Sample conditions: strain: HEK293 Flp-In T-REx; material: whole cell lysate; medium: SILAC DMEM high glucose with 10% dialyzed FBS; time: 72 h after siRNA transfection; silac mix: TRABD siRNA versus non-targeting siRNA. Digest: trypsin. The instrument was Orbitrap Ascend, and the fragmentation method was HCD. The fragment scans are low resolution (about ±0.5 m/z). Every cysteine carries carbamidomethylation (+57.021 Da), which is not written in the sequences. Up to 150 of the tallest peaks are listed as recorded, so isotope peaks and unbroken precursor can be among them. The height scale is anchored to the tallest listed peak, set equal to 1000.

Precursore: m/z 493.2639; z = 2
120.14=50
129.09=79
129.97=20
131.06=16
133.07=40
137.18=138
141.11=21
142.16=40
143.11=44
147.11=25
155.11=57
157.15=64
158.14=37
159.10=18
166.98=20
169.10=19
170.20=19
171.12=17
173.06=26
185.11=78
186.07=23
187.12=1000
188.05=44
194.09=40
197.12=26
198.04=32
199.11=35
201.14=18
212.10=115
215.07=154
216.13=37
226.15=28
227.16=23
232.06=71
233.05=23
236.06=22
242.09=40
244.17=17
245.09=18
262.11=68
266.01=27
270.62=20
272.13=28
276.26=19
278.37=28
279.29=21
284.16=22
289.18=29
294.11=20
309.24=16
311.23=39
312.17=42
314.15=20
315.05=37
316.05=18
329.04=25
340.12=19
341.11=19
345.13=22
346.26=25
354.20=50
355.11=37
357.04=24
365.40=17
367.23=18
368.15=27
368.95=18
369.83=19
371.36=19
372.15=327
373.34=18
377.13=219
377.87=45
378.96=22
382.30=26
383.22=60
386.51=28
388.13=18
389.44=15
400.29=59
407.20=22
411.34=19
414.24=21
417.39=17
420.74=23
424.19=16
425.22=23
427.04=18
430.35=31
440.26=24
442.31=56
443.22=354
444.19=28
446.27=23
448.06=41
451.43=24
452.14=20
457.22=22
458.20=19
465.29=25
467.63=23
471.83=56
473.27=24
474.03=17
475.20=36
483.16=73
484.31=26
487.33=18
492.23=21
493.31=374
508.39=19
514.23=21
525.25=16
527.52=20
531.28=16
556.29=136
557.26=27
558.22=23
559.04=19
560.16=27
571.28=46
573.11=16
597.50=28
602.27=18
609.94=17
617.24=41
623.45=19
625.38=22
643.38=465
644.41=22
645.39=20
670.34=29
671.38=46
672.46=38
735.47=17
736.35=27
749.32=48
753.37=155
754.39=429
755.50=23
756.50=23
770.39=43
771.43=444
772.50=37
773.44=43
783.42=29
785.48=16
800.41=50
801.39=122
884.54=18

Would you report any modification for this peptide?
Yes, record a heavy SILAC label on K9.

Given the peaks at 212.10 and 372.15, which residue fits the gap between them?
The observed gap, 160.05, agrees with the residue mass of cysteine (C) with carbamidomethylation, 160.03.

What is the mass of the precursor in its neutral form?
984.513 Da, which is the difference m/z − 1.00728 multiplied by 2.

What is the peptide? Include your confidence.
TLQSLACGK(+8.01)
Certainty: 0.99

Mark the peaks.
mz,ion
137.18,y1-18
155.11,y1
187.12,a2
194.09,y2-18
197.12,b2-18
212.10,y2
215.07,b2
354.20,y3-18
372.15,y3
373.34,y3+i
377.13,y7-18(2+)
443.22,y4
444.19,y4+i
556.29,y5
557.26,y5+i
643.38,y6
644.41,y6+i
753.37,y7-18
754.39,y7-17
755.50,y7-17+i
771.43,y7
772.50,y7+i

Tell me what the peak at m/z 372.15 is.
You are looking at y3 at m/z 372.15, which corresponds to the last 3 residues (CGK), charge 1+.

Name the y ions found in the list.
y1, y2, y3, y4, y5, y6 and y7.

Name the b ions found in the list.
b2.

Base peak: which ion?
What appears at m/z 187.12 is a2, namely the first 2 residues (TL), charge 1+, minus CO.